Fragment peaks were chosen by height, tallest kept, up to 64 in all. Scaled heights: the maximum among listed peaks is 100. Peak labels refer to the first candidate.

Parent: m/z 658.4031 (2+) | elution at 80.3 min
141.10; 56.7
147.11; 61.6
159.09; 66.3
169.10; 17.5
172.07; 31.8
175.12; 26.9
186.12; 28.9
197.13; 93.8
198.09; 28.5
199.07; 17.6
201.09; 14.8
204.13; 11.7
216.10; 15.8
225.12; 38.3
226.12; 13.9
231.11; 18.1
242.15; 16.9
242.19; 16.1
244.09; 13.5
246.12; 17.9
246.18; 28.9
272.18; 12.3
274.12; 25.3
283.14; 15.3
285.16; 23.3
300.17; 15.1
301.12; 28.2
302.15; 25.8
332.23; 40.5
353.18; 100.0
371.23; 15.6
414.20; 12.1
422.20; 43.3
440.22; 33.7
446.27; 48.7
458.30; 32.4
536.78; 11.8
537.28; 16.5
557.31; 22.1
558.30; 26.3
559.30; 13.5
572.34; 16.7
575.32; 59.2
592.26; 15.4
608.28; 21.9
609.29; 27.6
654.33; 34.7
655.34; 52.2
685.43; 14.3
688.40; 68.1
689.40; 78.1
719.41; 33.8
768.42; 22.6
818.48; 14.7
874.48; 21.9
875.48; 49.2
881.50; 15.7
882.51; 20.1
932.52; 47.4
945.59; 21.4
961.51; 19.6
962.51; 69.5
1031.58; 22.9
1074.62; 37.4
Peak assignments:
* 147.11 = y1+
* 458.30 = y4+
* 572.34 = y5+
* 685.43 = y6+
* 945.59 = y8+
* 1074.62 = y9+
* 242.19 = b2+
* 371.23 = b3+
Candidates, best first: {"LKEFIINPTLK": "low", "LKEFIINPTIK": "low"}
The I/L forms fit the peaks equally well.
Neutral mass: 1314.792 Da

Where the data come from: The sample was obtained from Bombyx mori. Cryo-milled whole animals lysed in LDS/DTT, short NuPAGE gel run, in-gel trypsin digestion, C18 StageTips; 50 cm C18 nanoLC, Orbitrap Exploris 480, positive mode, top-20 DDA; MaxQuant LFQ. The sample: material: whole animal; time: egg, freshly laid (white); stage: egg. Proteins were subjected to digestion with trypsin. For these measurements the instrument was Orbitrap Exploris 480 and fragmentation was done by HCD.